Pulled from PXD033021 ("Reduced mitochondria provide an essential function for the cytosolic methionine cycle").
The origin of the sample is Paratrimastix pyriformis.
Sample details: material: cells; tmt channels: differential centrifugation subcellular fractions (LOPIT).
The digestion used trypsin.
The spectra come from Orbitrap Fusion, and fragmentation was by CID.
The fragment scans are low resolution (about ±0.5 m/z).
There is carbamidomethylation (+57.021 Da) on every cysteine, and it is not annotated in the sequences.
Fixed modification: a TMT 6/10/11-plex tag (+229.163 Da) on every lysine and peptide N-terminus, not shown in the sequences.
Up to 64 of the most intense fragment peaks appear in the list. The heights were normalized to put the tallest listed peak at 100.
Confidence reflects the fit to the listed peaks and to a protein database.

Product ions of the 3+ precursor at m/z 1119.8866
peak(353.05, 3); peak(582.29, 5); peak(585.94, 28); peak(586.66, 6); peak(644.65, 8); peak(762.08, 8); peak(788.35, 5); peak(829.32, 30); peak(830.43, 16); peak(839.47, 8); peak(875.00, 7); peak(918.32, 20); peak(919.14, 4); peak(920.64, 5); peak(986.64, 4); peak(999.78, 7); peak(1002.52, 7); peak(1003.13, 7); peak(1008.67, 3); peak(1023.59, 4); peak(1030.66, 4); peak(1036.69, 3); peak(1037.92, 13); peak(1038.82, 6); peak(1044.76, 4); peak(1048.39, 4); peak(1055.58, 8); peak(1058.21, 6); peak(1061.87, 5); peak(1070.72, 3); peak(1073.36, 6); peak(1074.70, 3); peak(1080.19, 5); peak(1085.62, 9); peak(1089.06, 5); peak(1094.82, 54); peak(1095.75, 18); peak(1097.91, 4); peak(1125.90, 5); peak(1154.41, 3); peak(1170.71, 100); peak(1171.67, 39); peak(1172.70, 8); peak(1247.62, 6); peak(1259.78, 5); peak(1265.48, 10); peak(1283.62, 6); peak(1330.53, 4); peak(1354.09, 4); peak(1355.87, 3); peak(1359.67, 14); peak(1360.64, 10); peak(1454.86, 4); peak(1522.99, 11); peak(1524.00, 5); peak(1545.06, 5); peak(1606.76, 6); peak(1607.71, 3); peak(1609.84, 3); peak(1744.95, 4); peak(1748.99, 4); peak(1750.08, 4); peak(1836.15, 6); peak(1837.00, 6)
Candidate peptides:
- GGSNVGGAPGAGFAGGYAASPAALPPPQDWSSTR (confidence 0.90)
Mods: only the fixed ones
Precursor error: +0.1 ppm
Explained intensity: 67%
Bonds covered: 10 of 33
Organism: Paratrimastix pyriformis
Neutral mass: 3356.638 Da
Residues whose order the peaks leave open: G1-V5, G6-A8, P9-G15, G16-Y17, P21-A23, P25-W30, S31-R34
Labelled peaks: y10 = 1170.71, y10 2+ = 585.94, y11 = 1283.62, y14 = 1522.99, y14 2+ = 762.08, y15 = 1609.84, y19 2+ = 986.64, y26 2+ = 1265.48, b5 = 644.65, b8 = 829.32, b17 = 1606.76, b18 2+ = 839.47, b19 = 1748.99, b19 2+ = 875.00, b20 = 1836.15, b20 2+ = 918.32, b24 2+ = 1094.82, b30 2+ = 1454.86, y9-H2O = 1055.58, b11-H2O = 1036.69, b24-H2O 2+ = 1085.62, b23 2+ or b11-NH3 = 1037.92, b8 13C = 830.43, y10 13C = 1171.67, y14 13C = 1524.00, b17 13C = 1607.71, b19 13C = 1750.08, b20 13C = 1837.00